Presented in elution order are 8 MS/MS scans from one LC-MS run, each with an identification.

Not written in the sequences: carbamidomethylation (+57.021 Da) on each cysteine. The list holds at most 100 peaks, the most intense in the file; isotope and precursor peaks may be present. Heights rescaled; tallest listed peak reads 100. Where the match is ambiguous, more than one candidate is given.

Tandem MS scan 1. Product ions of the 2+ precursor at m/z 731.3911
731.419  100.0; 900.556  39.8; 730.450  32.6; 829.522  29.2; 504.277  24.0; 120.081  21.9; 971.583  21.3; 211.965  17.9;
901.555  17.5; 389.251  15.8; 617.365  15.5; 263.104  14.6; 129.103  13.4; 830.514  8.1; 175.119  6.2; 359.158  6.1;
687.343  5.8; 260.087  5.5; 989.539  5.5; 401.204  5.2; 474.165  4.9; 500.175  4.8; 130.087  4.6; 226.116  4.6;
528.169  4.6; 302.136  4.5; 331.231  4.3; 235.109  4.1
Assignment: FDNNAAVLIDNKK (very high, 99%)
Chemical formula: C64H104N18O21
Share of listed intensity explained: 51%
Bond coverage: 7 of 12
Protein's organism: Brucella abortus
Peak assignments: 120.081 [Imm-F], 129.103 [y1-H2O], 130.087 [y1-NH3], 235.109 [a2], 263.104 [b2], 389.251 [y3], 474.165 [b4-NH3], 504.277 [y4], 617.365 [y5], 829.522 [y7], 900.556 [y8], 901.555 [y8 13C], 971.583 [y9]

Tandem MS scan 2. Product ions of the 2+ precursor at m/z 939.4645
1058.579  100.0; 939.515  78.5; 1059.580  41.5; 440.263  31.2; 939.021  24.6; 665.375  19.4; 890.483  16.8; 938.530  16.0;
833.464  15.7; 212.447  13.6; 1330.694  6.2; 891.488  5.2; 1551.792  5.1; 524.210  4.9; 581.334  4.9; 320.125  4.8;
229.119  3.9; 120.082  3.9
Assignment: EVFGDGSQPAGPAPQPPAR (high, 90%)
Chemical formula: C82H124N24O27
Share of listed intensity explained: 63%
Bond coverage: 7 of 18
Protein's organism: Brucella abortus
Peak assignments: 120.082 [Imm-F], 229.119 [b2], 320.125 [internal-FGD], 440.263 [y4], 665.375 [y6], 833.464 [y8], 890.483 [y9], 891.488 [y9 13C], 1058.579 [y11], 1059.580 [y11 13C], 1330.694 [y14]

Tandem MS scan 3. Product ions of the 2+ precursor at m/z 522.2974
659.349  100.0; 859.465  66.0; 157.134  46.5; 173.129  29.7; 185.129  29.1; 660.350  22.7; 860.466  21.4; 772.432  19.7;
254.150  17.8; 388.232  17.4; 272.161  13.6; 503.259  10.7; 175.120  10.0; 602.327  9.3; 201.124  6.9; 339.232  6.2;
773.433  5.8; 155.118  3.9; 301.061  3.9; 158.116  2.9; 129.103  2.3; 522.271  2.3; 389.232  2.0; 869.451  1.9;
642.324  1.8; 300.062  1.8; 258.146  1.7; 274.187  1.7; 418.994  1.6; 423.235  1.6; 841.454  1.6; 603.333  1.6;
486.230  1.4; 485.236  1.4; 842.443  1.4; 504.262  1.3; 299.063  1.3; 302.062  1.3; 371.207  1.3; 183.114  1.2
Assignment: ALSIGVDNVR (very high, 99%)
Chemical formula: C44H78N14O15
Share of listed intensity explained: 93%
Bond coverage: 8 of 9
Protein's organism: Brucella abortus
Peak assignments: 157.134 [a2], 173.129 [internal-LS-CO], 175.120 [y1], 183.114 [internal-LS-H2O], 185.129 [b2], 201.124 [internal-LS], 254.150 [b3-H2O], 258.146 [internal-SIG], 272.161 [b3], 274.187 [y2], 371.207 [y3-NH3], 388.232 [y3], 389.232 [y3 13C], 486.230 [y4-NH3], 503.259 [y4], 504.262 [y4 13C], 602.327 [y5], 603.333 [y5 13C], 642.324 [y6-NH3], 659.349 [y6], 660.350 [y6 13C], 772.432 [y7], 773.433 [y7 13C], 841.454 [y8-H2O], 842.443 [y8-NH3], 859.465 [y8], 860.466 [y8 13C]

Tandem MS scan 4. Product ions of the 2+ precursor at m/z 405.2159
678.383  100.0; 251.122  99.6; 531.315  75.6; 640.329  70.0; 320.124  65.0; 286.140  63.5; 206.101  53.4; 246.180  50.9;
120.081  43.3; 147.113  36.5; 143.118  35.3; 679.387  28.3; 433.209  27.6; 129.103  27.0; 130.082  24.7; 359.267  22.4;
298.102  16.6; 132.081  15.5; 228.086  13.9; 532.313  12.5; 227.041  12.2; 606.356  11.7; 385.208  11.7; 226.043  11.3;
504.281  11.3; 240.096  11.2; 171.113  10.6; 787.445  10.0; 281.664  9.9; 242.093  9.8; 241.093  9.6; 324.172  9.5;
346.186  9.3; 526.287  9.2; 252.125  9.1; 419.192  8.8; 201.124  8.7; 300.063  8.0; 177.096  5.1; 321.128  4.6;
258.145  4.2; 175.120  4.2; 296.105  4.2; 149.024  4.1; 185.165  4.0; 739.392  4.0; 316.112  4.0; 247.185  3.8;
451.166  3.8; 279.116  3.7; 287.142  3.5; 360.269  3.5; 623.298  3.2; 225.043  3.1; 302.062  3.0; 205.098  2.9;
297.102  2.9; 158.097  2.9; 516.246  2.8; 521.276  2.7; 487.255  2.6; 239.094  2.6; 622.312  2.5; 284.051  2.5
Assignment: MFGDIVK (very high, 98%)
Chemical formula: C37H60N8O10S
Share of listed intensity explained: 61%
Bond coverage: 5 of 6
Protein's organism: Brucella abortus
Peak assignments: 120.081 [Imm-F], 129.103 [y1-H2O], 147.113 [y1], 205.098 [internal-FG], 246.180 [y2], 247.185 [y2 13C], 251.122 [a2], 252.125 [a2 13C], 279.116 [b2], 286.140 [internal-GDI], 287.142 [internal-GDI 13C], 320.124 [internal-FGD], 321.128 [internal-FGD 13C], 359.267 [y3], 360.269 [y3 13C], 385.208 [internal-GDIV], 433.209 [internal-FGDI], 451.166 [b4], 531.315 [y5], 532.313 [y5 13C], 678.383 [y6], 679.387 [y6 13C]

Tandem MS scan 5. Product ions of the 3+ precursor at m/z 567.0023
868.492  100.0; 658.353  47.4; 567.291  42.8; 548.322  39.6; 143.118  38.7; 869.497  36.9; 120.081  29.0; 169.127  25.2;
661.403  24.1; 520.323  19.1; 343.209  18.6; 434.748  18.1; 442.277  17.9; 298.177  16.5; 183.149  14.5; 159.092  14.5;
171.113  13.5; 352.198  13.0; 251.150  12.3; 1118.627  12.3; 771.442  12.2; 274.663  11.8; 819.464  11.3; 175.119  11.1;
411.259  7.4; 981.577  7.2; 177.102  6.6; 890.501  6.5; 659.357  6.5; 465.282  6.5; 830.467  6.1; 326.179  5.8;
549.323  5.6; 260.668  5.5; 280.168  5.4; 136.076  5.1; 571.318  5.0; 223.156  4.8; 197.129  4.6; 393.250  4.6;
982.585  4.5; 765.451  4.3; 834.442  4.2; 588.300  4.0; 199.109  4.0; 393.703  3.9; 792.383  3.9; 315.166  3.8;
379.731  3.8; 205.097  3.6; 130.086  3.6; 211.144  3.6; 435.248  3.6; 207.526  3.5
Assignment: AVPVTIHIPLSEVPAR (very high, 99%)
Chemical formula: C78H131N21O21
Share of listed intensity explained: 69%
Bond coverage: 10 of 15
Protein's organism: Brucella abortus
Peak assignments: 143.118 [a2], 171.113 [b2], 175.119 [y1], 183.149 [internal-IP-CO], 197.129 [internal-VP], 211.144 [internal-IP], 223.156 [internal-IH-CO], 251.150 [internal-IH], 280.168 [internal-PVT-H2O], 298.177 [internal-PVT], 326.179 [y3-NH3], 343.209 [y3], 352.198 [internal-TIH], 411.259 [internal-PVTI], 434.748 [y8(2+)], 435.248 [y8(2+) 13C], 442.277 [y4], 465.282 [internal-TIHI], 548.322 [internal-PVTIH], 549.323 [internal-PVTIH 13C], 571.318 [y5], 658.353 [y6], 659.357 [y6 13C], 661.403 [internal-PVTIHI], 771.442 [y7], 868.492 [y8], 869.497 [y8 13C], 981.577 [y9], 982.585 [y9 13C], 1118.627 [y10]

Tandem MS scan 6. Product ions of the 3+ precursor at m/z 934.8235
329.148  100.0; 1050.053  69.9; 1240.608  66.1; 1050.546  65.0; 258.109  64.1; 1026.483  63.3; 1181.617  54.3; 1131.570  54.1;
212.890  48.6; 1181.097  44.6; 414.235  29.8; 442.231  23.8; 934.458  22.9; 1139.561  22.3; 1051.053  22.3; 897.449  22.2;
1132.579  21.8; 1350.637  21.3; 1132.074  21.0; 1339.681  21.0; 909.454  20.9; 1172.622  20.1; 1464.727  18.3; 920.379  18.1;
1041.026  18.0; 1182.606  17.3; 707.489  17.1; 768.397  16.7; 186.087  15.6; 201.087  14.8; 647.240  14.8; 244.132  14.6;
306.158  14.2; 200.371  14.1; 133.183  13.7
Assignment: AGEAIVYPAHGVGQIVTIEEQEVAGHK (high, 90%)
Chemical formula: C124H196N34O40
Share of listed intensity explained: 73%
Bond coverage: 11 of 26
Protein's organism: Brucella abortus
Peak assignments: 186.087 [internal-GQ], 201.087 [internal-EA], 258.109 [b3], 306.158 [internal-PAH], 329.148 [b4], 414.235 [a5], 442.231 [b5], 768.397 [y7], 897.449 [y8], 1026.483 [y9], 1041.026 [y20-H2O(2+)], 1050.053 [y20(2+)], 1050.546 [y20(2+) 13C], 1051.053 [y20(2+) 13C2], 1131.570 [y21(2+)], 1132.074 [y21(2+) 13C], 1132.579 [y21(2+) 13C2], 1139.561 [y10], 1172.622 [y22-NH3(2+)], 1181.097 [y22(2+)], 1240.608 [y11], 1339.681 [y12]

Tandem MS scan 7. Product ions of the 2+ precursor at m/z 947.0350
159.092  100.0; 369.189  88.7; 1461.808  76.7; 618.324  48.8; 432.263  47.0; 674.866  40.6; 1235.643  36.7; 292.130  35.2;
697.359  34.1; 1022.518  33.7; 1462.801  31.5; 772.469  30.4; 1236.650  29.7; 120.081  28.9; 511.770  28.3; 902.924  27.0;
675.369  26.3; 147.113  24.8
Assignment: RPDGSLAPVEVGGLIWVK (high, 90%)
Chemical formula: C87H141N23O24
Share of listed intensity explained: 88%
Bond coverage: 8 of 17
Protein's organism: Brucella abortus
Peak assignments: 147.113 [y1], 159.092 [Imm-W], 369.189 [b3], 432.263 [y3], 511.770 [b10(2+)], 618.324 [b13(2+)], 674.866 [b14(2+)], 675.369 [b14(2+) 13C], 697.359 [b7], 772.469 [y7], 1022.518 [b10], 1235.643 [b13], 1236.650 [b13 13C], 1461.808 [b15], 1462.801 [b15 13C]

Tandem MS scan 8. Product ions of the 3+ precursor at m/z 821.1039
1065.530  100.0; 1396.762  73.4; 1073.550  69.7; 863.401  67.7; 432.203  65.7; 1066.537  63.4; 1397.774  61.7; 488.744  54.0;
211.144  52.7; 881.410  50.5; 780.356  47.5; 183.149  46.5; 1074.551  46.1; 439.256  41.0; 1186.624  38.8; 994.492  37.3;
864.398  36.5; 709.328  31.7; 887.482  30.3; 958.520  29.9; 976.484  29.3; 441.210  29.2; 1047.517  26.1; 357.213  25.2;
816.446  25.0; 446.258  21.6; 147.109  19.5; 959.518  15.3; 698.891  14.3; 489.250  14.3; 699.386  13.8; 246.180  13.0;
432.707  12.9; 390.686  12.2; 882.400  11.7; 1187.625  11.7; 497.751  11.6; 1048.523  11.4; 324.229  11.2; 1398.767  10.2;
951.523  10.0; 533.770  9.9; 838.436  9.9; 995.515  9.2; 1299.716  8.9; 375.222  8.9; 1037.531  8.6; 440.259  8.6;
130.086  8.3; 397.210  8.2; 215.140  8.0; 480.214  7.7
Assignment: HNLDTQATLAPLIDAAEQIAEVK (very high, 99%)
Chemical formula: C107H177N29O37
Share of listed intensity explained: 94%
Bond coverage: 15 of 22
Protein's organism: Brucella abortus
Peak assignments: 130.086 [y1-NH3], 183.149 [internal-PL-CO], 211.144 [internal-PL], 215.140 [internal-TL], 246.180 [y2], 324.229 [internal-PLI], 357.213 [y3-H2O], 375.222 [y3], 390.686 [b7(2+)], 432.203 [b8-H2O(2+)], 432.707 [b8-H2O(2+) 13C], 439.256 [internal-PLID], 440.259 [internal-PLID 13C], 441.210 [b8(2+)], 446.258 [y4], 480.214 [b4], 488.744 [b9-H2O(2+)], 489.250 [b9-H2O(2+) 13C], 497.751 [b9(2+)], 698.891 [y13(2+)], 709.328 [b6], 780.356 [b7], 816.446 [y7], 863.401 [b8-H2O], 864.398 [b8-H2O 13C], 881.410 [b8], 887.482 [y8], 958.520 [y9], 959.518 [y9 13C], 976.484 [b9-H2O], 994.492 [b9], 1037.531 [a10], 1047.517 [b10-H2O], 1048.523 [b10-H2O 13C], 1065.530 [b10], 1066.537 [b10 13C], 1073.550 [y10], 1074.551 [y10 13C], 1186.624 [y11], 1187.625 [y11 13C], 1299.716 [y12], 1396.762 [y13], 1397.774 [y13 13C], 1398.767 [y13 13C2]

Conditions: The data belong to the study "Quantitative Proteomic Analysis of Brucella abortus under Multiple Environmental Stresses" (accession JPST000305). Biological source: Brucella abortus. Sample conditions: strain: 104-M; material: cells. The peptides come from proteins digested with trypsin. The spectra were recorded on Q Exactive.